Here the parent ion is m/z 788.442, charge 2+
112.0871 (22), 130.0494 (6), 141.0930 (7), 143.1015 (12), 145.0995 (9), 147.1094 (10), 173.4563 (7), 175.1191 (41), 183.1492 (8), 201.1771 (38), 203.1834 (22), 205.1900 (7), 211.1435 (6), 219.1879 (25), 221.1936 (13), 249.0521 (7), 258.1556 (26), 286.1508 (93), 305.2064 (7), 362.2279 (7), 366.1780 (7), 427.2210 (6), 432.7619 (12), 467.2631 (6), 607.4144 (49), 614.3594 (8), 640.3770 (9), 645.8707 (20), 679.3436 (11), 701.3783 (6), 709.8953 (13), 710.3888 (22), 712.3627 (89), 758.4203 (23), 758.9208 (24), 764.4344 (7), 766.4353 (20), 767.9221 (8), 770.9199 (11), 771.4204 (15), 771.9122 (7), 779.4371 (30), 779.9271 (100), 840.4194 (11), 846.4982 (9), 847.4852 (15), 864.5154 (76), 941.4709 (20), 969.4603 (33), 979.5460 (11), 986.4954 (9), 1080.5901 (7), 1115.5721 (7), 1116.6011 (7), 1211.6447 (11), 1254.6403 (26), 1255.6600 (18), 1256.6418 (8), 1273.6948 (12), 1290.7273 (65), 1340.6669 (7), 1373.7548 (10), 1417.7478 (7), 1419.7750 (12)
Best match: [+42.0106]-SRPLTDQEK[+304.2054]R (very strong)
Modifications: acetylation on the N-terminus and an iTRAQ 8-plex tag on K9
Chemical formula: C59[13C]7H114N21[15N]O22
Theoretical neutral mass: 1574.8683 Da
Matched intensity: 61%
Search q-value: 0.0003
Precursor neutral mass: 1574.869 Da
Residues the ladder does not order: P3-L4
Matched peaks:
- 112.0871: R-NH3 immonium
- 130.0494: b1
- 175.1191: y1
- 183.1492: internal PL-CO
- 211.1435: internal PL
- 258.1556: a2
- 286.1508: b2
- 366.1780: b3-NH3
- 607.4144: y2
- 645.8707: y8^2
- 701.3783: b9^2
- 712.3627: b6
- 779.4371: p-H2O^2
- 779.9271: p-NH3^2
- 840.4194: b7
- 846.4982: y4-H2O
- 847.4852: y4-NH3
- 864.5154: y4
- 941.4709: a8
- 969.4603: b8
- 979.5460: y5
- 1080.5901: y6
- 1273.6948: y8-NH3
- 1290.7273: y8

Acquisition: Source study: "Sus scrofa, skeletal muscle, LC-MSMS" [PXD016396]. Taxon: Sus scrofa domesticus. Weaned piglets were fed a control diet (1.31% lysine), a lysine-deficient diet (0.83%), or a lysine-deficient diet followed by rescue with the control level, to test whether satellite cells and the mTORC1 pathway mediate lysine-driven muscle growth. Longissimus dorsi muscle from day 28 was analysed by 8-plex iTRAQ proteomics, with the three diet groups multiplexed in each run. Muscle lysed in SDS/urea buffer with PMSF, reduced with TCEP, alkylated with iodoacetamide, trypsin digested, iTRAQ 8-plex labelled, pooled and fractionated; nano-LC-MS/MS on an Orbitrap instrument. Sample details: run type: fraction series; strain: Duroc x Landrace x Large White crossbred; material: longissimus dorsi skeletal muscle; multiplexed diets: control (1.31% lysine), lysine deficiency (0.83% lysine), lysine rescue, pooled reference; fraction: 8. Proteolysis was carried out with trypsin. Mass spectrometer: Orbitrap Fusion. Fragmentation method: HCD.